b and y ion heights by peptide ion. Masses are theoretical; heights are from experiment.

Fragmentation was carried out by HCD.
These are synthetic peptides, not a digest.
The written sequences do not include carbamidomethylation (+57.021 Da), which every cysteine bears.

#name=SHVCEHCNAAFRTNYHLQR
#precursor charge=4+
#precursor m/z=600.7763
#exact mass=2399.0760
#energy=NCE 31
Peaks
[225.098:100] b2
[726.002:96] y17+++
[825.900:60] y13++
[692.979:56] y16+++
[745.884:44] y12++
[175.119:32] y1
[653.344:28] y10++
[688.863:28] y11++
[324.167:20] b3
[894.429:20] y14++
[596.622:16] y14+++
[455.668:12] b7++
[548.208:12] b9++
[958.950:12] y15++
[512.690:8] b8++
[613.240:4] b5

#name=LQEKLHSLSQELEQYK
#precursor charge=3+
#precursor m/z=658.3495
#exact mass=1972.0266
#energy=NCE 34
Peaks
[147.113:100] y1
[242.150:100] b2
[310.176:67] y2
[680.361:67] y5
[1024.495:67] y8
[567.277:56] y4
[681.338:44] y11++
[809.404:44] y6
[438.235:33] y3
[866.449:33] y14++
[1224.611:33] y10
[371.193:22] b3
[418.735:22] b7++
[475.277:22] b8++
[647.344:22] b11++
[937.463:22] y7
[499.287:11] b4
[768.407:11] b13++
[836.462:11] b7

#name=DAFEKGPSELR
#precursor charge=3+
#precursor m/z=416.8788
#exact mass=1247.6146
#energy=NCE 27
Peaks
[531.783:100] y9++
[393.727:77] y7++
[658.352:77] y6
[187.071:37] b2
[458.248:36] y8++
[288.203:27] y2
[601.330:24] y5
[786.447:18] y7
[504.278:15] y4
[417.246:14] y3
[175.119:9] y1
[301.169:8] y5++
[567.301:8] y10++
[329.680:3] y6++
[915.489:3] y8
[334.140:1] b3
[648.299:1] b6

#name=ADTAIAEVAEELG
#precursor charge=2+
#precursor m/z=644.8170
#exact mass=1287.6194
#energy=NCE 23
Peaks
[472.240:100] b5
[1100.511:95] b11
[617.314:70] y6
[189.123:63] y2
[543.277:63] b6
[672.320:62] b7
[771.388:61] b8
[359.156:56] b4
[518.246:50] y5
[971.468:32] b10
[842.425:31] b9
[817.394:30] y8
[318.166:29] y3
[746.357:26] y7
[288.119:19] b3
[447.209:12] y4

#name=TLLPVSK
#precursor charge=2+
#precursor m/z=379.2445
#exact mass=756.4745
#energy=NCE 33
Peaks
[430.266:100] y4
[215.139:93] b2
[234.145:90] y2
[147.113:55] y1
[543.350:53] y5
[333.213:15] y3
[215.637:9] y4++
[656.434:5] y6

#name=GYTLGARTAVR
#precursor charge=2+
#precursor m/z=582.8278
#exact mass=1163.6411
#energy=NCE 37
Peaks
[175.119:100] y1
[221.092:57] b2
[322.140:53] b3
[990.537:22] b10
[446.272:16] y4
[472.785:13] y9++
[891.468:13] b9
[422.262:10] y8++
[365.720:6] y7++
[730.432:6] y7
[274.187:5] y2
[345.224:5] y3
[719.383:5] b7
[944.564:5] y9
[554.317:4] y10++
[337.209:2] y6++
[820.431:2] b8
[843.516:2] y8

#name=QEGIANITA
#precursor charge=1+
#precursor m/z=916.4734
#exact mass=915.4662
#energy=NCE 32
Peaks
[315.130:100] b3
[258.108:58] b2
[428.214:42] b4
[613.294:35] b6
[499.251:33] b5
[191.103:10] y2
[726.378:10] b7
[304.187:6] y3
[827.426:4] b8